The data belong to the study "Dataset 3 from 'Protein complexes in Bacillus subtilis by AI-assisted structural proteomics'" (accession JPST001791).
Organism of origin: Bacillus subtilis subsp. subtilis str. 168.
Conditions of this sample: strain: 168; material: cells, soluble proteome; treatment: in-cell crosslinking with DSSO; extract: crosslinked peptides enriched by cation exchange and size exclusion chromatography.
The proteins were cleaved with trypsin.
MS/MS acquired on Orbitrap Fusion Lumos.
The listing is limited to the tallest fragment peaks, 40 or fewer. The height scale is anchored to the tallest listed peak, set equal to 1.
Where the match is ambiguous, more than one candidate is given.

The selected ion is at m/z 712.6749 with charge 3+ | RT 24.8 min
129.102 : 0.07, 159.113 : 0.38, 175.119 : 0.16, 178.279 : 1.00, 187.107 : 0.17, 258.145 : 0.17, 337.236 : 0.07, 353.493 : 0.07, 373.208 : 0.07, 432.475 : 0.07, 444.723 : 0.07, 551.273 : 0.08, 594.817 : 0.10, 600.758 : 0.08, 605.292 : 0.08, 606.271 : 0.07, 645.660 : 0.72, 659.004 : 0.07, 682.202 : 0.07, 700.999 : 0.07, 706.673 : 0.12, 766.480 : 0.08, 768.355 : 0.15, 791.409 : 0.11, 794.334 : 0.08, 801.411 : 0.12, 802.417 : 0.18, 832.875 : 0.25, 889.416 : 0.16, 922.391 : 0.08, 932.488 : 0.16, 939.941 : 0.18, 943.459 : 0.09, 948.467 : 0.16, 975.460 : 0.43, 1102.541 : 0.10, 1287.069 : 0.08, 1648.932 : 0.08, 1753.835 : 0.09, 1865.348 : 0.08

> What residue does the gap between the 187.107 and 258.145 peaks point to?
They sit 71.038 apart, and that matches alanine (A) (residue mass 71.037).

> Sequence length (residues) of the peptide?
It contains 18 residues.

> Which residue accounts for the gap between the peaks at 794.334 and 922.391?
A residue mass of 128.059, that of glutamine (Q), matches the observed gap of 128.057.

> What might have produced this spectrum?
  SVATIEEKNELQDEM[Oxidation]IDR (confident)

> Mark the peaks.
175.12 = y1 +R, 794.33 = y6, 922.39 = y7 +Q, 768.36 = y12++, 832.88 = y13++ +E, 889.42 = y14++ +I, 939.94 = y15++ +T, 975.46 = y16++ +A, 187.11 = b2 +SV, 258.15 = b3 +A, 551.27 = b10++, 943.46 = y16-CH4SO++, 159.11 = a2, 706.67 = precursor-H2O+++

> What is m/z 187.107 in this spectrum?
At m/z 187.107: b2, corresponding to the first 2 residues (SV), charge 1+.

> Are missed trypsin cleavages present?
1: after K8.

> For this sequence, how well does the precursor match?
Taking 712.6757 as the calculated m/z, the error equals -1.1 ppm.

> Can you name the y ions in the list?
y1, y6, y7, y12, y13, y14, y15 and y16.